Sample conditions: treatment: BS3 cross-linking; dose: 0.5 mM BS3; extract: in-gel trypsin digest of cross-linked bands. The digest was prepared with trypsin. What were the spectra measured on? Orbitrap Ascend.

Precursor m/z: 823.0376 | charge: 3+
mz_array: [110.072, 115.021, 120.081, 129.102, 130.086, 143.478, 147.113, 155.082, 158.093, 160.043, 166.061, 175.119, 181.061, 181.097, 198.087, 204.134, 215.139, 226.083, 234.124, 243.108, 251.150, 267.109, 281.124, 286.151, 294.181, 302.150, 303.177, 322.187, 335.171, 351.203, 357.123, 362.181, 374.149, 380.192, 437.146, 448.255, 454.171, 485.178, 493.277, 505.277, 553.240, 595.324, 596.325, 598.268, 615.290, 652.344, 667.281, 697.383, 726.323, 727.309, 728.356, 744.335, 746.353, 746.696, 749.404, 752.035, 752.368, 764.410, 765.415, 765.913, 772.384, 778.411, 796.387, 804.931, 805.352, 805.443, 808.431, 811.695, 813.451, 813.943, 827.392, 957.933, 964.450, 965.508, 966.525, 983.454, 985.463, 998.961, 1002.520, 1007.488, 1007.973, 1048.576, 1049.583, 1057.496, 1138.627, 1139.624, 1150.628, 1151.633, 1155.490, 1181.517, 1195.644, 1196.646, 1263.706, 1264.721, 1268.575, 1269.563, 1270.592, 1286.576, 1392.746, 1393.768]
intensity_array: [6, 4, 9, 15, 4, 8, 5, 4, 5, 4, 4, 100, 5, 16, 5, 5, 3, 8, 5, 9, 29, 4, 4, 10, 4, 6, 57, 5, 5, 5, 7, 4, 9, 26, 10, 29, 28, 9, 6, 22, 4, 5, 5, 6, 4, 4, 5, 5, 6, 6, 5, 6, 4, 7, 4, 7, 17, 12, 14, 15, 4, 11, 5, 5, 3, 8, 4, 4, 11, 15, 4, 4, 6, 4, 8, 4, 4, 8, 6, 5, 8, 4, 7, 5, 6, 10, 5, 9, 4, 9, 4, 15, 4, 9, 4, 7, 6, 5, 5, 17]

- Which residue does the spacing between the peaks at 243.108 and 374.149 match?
  The step is 131.041; methionine (M) has residue mass 131.040 and matches it.

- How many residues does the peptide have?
  19 residues long.

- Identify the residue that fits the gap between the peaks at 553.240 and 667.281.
  With a residue mass of 114.043, asparagine (N) matches the gap of 114.041.

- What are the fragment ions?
  y1 at 175.119 | y2 at 303.177 | y3 at 454.171 | y4 at 553.240 | y5 at 667.281 | y9 at 1181.517 | y15++ at 983.454 | b2 at 243.108 | b3 at 374.149 | b5 at 615.290 | b6 at 744.335 | b10 at 1286.576 | b15++ at 957.933 | y1-NH3 at 158.093 | y2-NH3 at 286.151 | y3-NH3 at 437.146 | b2-NH3 at 226.083 | b3-NH3 at 357.123 | b4-NH3 at 485.178 | b5-NH3 at 598.268 | b6-H2O at 726.323 | b6-NH3 at 727.309 | b9-H2O at 1155.490 | b10-H2O at 1268.575 | b10-NH3 at 1269.563 | b13-H2O++ at 827.392 | b16-NH3++ at 998.961

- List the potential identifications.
  QNMQLEWDQLKEQENVC[Trioxidation]QR (90%)

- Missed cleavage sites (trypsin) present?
  1 missed: after K11.